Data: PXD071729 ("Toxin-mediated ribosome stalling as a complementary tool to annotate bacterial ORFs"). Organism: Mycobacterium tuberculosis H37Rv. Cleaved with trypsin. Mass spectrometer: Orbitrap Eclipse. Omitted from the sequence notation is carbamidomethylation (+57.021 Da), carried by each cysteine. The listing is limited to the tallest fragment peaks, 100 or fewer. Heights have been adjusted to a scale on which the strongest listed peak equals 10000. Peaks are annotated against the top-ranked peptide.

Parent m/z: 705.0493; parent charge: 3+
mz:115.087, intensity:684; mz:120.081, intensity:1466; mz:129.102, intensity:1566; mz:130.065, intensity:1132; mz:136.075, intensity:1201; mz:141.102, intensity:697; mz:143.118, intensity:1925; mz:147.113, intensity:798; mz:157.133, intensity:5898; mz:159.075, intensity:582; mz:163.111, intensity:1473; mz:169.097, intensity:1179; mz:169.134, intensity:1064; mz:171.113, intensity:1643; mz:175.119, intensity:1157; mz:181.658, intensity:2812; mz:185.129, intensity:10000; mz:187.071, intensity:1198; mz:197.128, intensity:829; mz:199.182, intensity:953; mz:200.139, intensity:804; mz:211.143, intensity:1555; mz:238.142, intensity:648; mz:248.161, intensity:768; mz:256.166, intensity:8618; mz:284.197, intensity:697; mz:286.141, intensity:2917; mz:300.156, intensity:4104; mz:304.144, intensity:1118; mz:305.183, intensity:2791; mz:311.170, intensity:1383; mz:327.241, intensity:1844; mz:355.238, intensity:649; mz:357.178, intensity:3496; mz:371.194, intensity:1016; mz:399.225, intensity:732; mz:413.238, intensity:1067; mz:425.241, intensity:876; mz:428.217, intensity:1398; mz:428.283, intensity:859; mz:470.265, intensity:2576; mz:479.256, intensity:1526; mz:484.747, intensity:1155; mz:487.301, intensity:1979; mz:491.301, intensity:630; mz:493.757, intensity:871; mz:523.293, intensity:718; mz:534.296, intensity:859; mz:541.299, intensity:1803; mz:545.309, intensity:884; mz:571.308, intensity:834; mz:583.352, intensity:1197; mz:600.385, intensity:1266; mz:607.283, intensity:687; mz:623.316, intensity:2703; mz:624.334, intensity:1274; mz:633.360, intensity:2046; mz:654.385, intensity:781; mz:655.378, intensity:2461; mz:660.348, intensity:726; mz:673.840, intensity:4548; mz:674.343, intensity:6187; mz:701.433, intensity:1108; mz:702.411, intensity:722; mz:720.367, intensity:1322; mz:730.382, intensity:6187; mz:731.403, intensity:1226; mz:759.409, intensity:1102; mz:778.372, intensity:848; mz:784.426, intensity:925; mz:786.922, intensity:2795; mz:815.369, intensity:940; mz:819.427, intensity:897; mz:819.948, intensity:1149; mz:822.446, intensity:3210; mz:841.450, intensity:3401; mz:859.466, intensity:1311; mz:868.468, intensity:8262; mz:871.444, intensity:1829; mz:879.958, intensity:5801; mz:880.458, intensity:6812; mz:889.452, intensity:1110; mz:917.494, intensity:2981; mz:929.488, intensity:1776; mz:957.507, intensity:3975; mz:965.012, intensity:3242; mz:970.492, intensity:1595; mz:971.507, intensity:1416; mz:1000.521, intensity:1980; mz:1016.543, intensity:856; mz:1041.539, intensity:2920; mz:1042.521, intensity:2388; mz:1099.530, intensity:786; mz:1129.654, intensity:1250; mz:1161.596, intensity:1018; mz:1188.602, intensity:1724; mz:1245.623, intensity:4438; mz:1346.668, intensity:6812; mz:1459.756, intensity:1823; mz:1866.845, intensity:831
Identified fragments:
147.113: y1
248.161: y2
305.183: y3
633.360: y6
841.450: y8
970.492: y9
1041.539: y10
1188.602: y11
1245.623: y12
623.316: y12²⁺
1346.668: y13
673.840: y13²⁺
1459.756: y14
730.382: y14²⁺
786.922: y15²⁺
822.446: y16²⁺
879.958: y17²⁺
929.488: y18²⁺
965.012: y19²⁺
1000.521: y20²⁺
185.129: b2
256.166: b3
355.238: b4
470.265: b5
541.299: b6
654.385: b7
129.102: y1-H2O
871.444: y17-NH3²⁺
523.293: b6-H2O
157.133: a2
327.241: a4
159.075: internal-TG
187.071: internal-DA
286.141: internal-AVD
300.156: internal-DAL
357.178: internal-AAVD
399.225: internal-VDAL
413.238: internal-DALI
120.081: Imm-F
674.343: y13²⁺ isotope
880.458: y17²⁺ isotope
Sequence: IAAVDALITGFAEHATQVGTK
ID confidence: near certain, 99%
Modifications: none | Molecular formula: C94H153N25O30 | Bonds covered: 17 of 20 | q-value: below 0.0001 | Source protein: Probable FEIII-dicitrate-binding periplasmic lipoprotein FecB (fecB, O53291) | Protein positions: 201-221 | Species: Mycobacterium tuberculosis | Neutral mass: 2112.126 Da
Probably mixed in: VALIDGTWVGFPTVDQIER (3+), giving b2 171.113, y1 175.119, b3 284.197, y4 545.309, y8 957.507, y10 1161.596